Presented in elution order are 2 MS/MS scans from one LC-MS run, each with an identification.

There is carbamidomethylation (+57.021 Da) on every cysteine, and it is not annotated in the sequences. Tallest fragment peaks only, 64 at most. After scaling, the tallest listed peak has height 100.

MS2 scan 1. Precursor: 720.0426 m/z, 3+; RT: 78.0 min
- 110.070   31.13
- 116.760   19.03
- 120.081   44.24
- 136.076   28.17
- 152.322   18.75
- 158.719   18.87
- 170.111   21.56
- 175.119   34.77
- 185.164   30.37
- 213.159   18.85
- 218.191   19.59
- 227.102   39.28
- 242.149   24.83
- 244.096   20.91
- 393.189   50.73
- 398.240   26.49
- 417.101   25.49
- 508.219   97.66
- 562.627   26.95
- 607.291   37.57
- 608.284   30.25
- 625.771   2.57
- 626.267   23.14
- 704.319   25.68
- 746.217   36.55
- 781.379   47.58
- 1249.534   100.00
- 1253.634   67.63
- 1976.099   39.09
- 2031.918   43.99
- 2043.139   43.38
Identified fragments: y(11) (1249.534) | y(4) (508.219) | y(3) (393.189) | y(5) (607.291) | y(1) (175.119) | a(2) (185.164) | b(4) (398.240) | b(2) (213.159)
Peptide call: VIQGVLLSVPEATEDVN(deam)SMR, 0.90
Observed mass: 2157.106 Da
Order not fixed by the main ion series: V1-I2, Q3-G4, V5-V9, P10-D15, S18-M19

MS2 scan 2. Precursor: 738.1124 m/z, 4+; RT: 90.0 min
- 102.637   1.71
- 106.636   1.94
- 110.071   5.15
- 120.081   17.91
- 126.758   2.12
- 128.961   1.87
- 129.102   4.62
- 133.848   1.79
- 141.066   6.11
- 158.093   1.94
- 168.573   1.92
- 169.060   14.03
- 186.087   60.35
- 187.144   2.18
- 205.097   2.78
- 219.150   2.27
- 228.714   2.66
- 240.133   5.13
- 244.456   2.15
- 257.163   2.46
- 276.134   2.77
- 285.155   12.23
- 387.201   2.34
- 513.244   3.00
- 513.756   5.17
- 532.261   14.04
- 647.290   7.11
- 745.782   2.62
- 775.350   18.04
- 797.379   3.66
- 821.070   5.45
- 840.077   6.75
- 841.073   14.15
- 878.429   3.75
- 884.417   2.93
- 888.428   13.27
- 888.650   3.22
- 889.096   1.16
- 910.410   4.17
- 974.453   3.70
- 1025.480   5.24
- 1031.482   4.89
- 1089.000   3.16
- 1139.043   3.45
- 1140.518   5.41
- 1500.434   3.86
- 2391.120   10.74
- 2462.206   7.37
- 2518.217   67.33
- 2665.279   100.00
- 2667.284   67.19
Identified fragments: y(22) (2665.279) | y(21) (2518.217) | b(2) (186.087) | y(6) (775.350) | imm. F (120.081) | y(4) (532.261) | b(2)-NH3 (169.060) | y(7) (888.428) | b(3) (285.155) | y(5) (647.290) | y(21)³⁺ (840.077) | y(20)³⁺ (821.070) | y(8) (1025.480) | imm. H (110.071) | y(14)²⁺ (910.410) | y(15)²⁺ (974.453) | y(19)³⁺ (797.379) | y(18)²⁺ (1139.043) | y(8)²⁺ (513.244) | int FG (205.097) | int FGA (276.134) | a(3) (257.163) | a(2) (158.093) | y(22)³⁺ (889.096)
Peptide call: ANVFGALTDLKQDFFEQHIQN(deam)GNWR, 0.99
Observed mass: 2948.420 Da
Order not fixed by the main ion series: A1-N2, T8-L10, Q12-Q17, G22-R25

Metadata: Species: Drosophila melanogaster. Experimental condition: strain: w1118; material: sperm from seminal vesicles; time: 7 days old; medium: cornmeal medium. For digestion, trypsin was used. The data come from Q Exactive.